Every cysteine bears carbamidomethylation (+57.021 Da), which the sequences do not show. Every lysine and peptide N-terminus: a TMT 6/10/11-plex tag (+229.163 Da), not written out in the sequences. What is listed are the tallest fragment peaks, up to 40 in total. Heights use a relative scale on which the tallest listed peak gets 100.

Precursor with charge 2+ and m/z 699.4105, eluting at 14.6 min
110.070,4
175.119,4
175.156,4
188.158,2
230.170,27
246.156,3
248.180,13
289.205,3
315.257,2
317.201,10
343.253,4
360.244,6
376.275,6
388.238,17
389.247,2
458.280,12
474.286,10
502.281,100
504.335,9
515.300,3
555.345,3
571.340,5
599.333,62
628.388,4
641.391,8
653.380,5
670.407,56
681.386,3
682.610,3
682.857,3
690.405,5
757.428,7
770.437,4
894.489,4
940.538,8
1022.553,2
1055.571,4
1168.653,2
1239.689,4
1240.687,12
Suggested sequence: LDGIEHGAK
Confidence: confident, 99%
Molecular formula: C56[13C]8H106N14[15N]2O18
Error: -1.1 ppm
Intensity explained: 25%
Bond coverage: 7 of 8
Measured neutral mass: 1396.806 Da
Order taken from the database: G7-A8
Matched peaks:
ion	m/z
Imm-H	110.07
tag ion	230.17
a1	315.26
b1	343.25
y1	376.28
b2	458.28
y3	504.34
b3	515.30
b4	628.39
y4	641.39
parent-H2O^2+	690.41
b5	757.43
y5	770.44
b6	894.49
y7	940.54
b8	1022.55
y8	1055.57

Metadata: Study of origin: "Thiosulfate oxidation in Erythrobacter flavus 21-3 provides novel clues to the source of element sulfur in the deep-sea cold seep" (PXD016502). Species sampled: Qipengyuania flava. The study asks how the cold-seep bacterium Erythrobacter flavus 21-3, which lacks the Sox complex, oxidises thiosulfate and makes zero-valent sulfur. TMT proteomics compared cells grown in 2216E medium with or without 40 mM thiosulfate, harvested at 18 h and 36 h, in three biological replicates. Candidate genes were then tested with knockout mutants. Conditions of this sample: strain: 21-3; genome: CP032228; material: cells; genotype: wild type; medium: 2216E marine broth in artificial seawater. Proteins were proteolysed with trypsin. Run on Q Exactive Plus, fragmented with HCD.